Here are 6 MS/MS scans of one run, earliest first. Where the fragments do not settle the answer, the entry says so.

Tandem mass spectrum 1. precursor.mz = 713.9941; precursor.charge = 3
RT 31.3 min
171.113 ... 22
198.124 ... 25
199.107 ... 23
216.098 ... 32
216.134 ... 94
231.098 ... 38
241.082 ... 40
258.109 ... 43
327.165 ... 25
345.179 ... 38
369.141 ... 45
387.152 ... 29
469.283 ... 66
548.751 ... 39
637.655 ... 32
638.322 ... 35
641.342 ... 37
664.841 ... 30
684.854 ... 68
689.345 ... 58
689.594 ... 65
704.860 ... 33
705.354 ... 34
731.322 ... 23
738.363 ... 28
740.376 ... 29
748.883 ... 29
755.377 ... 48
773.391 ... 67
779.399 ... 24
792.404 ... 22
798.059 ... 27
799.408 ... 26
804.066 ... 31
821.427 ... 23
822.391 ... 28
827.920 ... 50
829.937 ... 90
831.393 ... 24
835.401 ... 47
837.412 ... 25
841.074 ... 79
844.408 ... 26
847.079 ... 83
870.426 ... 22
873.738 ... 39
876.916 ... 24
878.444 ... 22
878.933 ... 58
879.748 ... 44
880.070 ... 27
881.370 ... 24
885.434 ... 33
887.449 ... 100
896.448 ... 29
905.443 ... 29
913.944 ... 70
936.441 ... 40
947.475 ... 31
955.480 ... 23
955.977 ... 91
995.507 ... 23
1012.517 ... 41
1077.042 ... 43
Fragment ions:
- 216.098: b2
- 469.283: y8^2+
- 641.342: y12-H3PO4^2+
- 684.854: y13-H3PO4^2+
- 748.883: y14-H3PO4^2+
- 799.408: y15-H3PO4^2+
- 827.920: y16-H3PO4^2+
- 876.916: y16^2+
- 885.434: y17-H3PO4^2+
- 913.944: y18-H3PO4^2+
Candidates, best first: {"NTGN(deam)GTQSS(ph)MGSPLTRPTPR": 0.85}
Calculated mass: 2138.9416 Da
Organism: Mus musculus

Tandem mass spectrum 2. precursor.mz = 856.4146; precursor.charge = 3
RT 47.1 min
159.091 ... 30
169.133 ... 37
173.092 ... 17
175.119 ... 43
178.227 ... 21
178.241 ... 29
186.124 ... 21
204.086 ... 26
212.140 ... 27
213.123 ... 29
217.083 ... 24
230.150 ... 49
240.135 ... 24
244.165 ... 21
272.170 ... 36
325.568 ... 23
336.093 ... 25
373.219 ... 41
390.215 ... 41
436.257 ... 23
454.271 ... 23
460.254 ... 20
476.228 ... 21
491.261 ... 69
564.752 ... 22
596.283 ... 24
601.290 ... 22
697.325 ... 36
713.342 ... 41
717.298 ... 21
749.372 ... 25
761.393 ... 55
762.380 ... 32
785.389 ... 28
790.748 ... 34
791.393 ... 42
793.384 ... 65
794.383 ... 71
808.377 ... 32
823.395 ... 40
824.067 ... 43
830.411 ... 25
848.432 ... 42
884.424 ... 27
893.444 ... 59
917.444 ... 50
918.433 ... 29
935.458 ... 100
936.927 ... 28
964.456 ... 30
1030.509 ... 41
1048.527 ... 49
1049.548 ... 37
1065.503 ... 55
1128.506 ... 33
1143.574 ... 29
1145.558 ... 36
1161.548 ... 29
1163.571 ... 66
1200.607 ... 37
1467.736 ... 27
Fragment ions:
- 159.091: imm. W
- 212.140: b2-H2O
- 213.123: b2-NH3
- 230.150: b2
- 390.215: y3
- 491.261: y4
- 761.393: y8
- 830.411: y9-H2O
- 848.432: y9
- 917.444: y10-H2O
- 918.433: y10-NH3
- 935.458: y10
- 1145.558: y12-H2O
- 1163.571: y12
Candidates, best first: {"KTPVKEPNS(ph)ENVDISSGGGVTGWK with an M+1 precursor": 0.65, "KT(ph)PVKEPNSENVDISSGGGVTGWK with an M+1 precursor": 0.20}
Organism: Mus musculus

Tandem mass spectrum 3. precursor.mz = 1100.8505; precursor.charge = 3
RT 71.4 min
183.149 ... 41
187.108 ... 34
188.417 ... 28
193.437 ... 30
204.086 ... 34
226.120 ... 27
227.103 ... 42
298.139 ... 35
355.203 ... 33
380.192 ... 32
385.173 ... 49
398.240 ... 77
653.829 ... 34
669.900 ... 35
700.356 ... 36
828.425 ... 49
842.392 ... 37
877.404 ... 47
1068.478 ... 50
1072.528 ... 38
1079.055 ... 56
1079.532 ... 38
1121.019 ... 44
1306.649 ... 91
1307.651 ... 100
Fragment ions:
- 187.108: internal-SV
- 226.120: internal-QP
- 298.139: b3-H2O
- 385.173: b4-H2O
- 398.240: y4
- 653.829: y13^2+
- 700.356: y7
- 828.425: y9
- 1072.528: y11
- 1079.055: y22^2+
- 1306.649: y13
- 1307.651: y13 iso1
Candidates, best first: {"DSLSVSSNDAS(ph)PPASVASLQPHMIGAQSSPGPK with an M+1 precursor": 0.35, "DSLSVSS(ph)NDASPPASVASLQPHMIGAQSSPGPK with an M+1 precursor": 0.05, "DSLSVS(ph)SNDASPPASVASLQPHMIGAQSSPGPK with an M+1 precursor": 0.05, "DSLS(ph)VSSNDASPPASVASLQPHMIGAQSSPGPK with an M+1 precursor": 0.05}

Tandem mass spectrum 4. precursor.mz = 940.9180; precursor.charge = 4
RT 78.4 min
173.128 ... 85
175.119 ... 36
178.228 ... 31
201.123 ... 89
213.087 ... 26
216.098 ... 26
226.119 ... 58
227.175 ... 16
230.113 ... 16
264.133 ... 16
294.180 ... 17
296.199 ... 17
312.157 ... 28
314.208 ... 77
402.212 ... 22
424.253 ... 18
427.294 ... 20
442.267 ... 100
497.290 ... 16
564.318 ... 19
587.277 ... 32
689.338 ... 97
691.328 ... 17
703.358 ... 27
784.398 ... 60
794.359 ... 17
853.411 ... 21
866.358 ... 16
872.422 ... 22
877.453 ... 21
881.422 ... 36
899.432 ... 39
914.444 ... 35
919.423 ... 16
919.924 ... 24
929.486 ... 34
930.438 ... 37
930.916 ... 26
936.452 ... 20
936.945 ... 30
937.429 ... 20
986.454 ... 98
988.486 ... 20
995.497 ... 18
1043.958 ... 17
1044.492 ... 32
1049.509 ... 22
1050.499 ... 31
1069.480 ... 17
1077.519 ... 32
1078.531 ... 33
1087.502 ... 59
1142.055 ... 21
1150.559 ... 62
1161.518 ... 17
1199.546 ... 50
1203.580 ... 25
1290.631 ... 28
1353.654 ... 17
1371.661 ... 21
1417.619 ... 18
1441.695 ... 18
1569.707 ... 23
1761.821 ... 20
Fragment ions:
- 175.119: y1
- 294.180: internal-PPV
- 564.318: y4
- 689.338: b6
- 784.398: y6
- 881.422: y7-H2O
- 899.432: y7
- 914.444: b8
- 919.924: y16^2+
- 986.454: y8
- 1049.509: a9
- 1069.480: y9-H2O
- 1077.519: b9
- 1078.531: b9 iso1
- 1087.502: y9
- 1161.518: b10-NH3
- 1417.619: y12
- 1569.707: b13
Candidates, best first: {"RPYTGNPQYTYNNWS(ph)PPVQSNETSN(deam)GYFLER": 0.90}
Calculated mass: 3759.6267 Da
Organism: Mus musculus

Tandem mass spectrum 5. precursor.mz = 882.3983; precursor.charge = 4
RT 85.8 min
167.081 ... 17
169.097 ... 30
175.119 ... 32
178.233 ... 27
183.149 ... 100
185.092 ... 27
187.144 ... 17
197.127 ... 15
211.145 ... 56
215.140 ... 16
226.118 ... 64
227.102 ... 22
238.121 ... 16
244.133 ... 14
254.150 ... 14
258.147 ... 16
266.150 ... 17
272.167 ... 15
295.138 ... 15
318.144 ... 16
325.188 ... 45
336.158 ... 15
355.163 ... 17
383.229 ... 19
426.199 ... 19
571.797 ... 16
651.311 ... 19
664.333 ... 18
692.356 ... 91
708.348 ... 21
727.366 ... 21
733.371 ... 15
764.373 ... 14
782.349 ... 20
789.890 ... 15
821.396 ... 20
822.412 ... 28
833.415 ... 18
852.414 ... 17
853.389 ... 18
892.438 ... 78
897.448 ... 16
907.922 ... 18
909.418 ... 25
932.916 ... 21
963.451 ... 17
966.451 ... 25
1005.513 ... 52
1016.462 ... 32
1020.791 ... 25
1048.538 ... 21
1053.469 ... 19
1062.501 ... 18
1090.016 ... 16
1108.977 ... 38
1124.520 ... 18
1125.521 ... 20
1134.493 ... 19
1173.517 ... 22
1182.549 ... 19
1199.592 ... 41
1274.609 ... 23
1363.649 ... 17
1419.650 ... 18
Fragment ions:
- 175.119: y1
- 238.121: b3-H3PO4
- 318.144: internal-YAT-H2O
- 336.158: internal-YAT
- 571.797: y9^2+
- 664.333: y11^2+
- 692.356: y5
- 821.396: y6
- 892.438: y7
- 907.922: y16^2+
- 963.451: y17-H2O^2+
- 1005.513: y8
- 1048.538: b10-H3PO4
- 1124.520: y20-NH3^2+
- 1199.592: y10
Candidates, best first: {"AS(ph)PLYATYKADSFSEGDDLSQGHLAEPC(cam)FLR with an M+1 precursor": 0.40, "ASPLYATYKADSFS(ph)EGDDLSQGHLAEPC(cam)FLR with an M+1 precursor": 0.10, "ASPLYATYKADS(ph)FSEGDDLSQGHLAEPC(cam)FLR with an M+1 precursor": 0.10, "ASPLYAT(ph)YKADSFSEGDDLSQGHLAEPC(cam)FLR with an M+1 precursor": 0.05}

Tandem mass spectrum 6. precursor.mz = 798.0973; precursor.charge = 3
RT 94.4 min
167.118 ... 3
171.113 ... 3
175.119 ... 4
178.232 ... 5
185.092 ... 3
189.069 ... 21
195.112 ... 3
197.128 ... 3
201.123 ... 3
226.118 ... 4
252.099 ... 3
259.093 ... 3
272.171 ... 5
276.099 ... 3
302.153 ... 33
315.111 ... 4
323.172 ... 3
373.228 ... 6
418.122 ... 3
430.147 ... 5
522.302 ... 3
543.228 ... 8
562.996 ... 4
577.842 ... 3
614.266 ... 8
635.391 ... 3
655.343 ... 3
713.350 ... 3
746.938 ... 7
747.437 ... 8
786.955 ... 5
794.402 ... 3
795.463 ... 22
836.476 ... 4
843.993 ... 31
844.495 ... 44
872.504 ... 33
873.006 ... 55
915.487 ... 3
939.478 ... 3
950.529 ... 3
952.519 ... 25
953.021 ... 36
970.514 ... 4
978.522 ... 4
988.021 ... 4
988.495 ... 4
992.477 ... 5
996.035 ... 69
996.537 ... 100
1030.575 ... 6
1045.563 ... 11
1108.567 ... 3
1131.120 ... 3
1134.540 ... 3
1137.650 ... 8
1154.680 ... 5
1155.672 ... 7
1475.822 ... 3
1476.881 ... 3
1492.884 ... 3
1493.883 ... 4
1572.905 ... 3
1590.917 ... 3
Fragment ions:
- 167.118: internal-PP-CO
- 171.113: internal-GL
- 175.119: y1
- 189.069: b2
- 195.112: internal-PP
- 226.118: internal-PQ
- 272.171: y2
- 302.153: b3
- 315.111: internal-C(cam)GP
- 323.172: internal-PPQ
- 373.228: y6^2+
- 577.842: y10^2+
- 746.938: y13^2+
- 747.437: y13^2+ iso1
- 786.955: y14-NH3^2+
- 795.463: y14^2+
- 843.993: y15^2+
- 844.495: y15^2+ iso1
- 872.504: y16^2+
- 873.006: y16^2+ iso1
- 952.519: y17^2+
- 953.021: y17^2+ iso1
- 996.035: y18^2+
- 996.537: y18^2+ iso1
- 1045.563: y19^2+
- 1137.650: y10-NH3
- 1154.680: y10
- 1492.884: y13
- 1493.883: y13 iso1
- 1572.905: y14-NH3
Candidates, best first: {"MGLVSC(cam)GPPPQLPLAQIFGRPR with an M+1 precursor": 0.90}
Calculated mass: 2390.2715 Da
Organism: Mus musculus

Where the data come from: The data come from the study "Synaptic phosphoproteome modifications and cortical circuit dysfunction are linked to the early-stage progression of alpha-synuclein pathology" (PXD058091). Sample source (organism): Mus musculus. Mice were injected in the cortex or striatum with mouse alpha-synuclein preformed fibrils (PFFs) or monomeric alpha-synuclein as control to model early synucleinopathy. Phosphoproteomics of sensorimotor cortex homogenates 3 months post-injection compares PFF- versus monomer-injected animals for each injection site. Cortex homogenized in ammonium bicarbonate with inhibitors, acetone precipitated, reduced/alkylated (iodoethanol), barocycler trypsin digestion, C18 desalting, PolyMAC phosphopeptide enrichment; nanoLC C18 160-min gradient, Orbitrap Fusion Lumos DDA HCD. Sample details: strain: C57; material: sensorimotor cortex homogenate; treatment: monomeric alpha-synuclein (control); time: 3 months post-injection; extract: phosphopeptide enrichment (PolyMAC). The proteins underwent trypsin digestion. The fragmentation method was HCD, and the measurements were made on Orbitrap Fusion Lumos.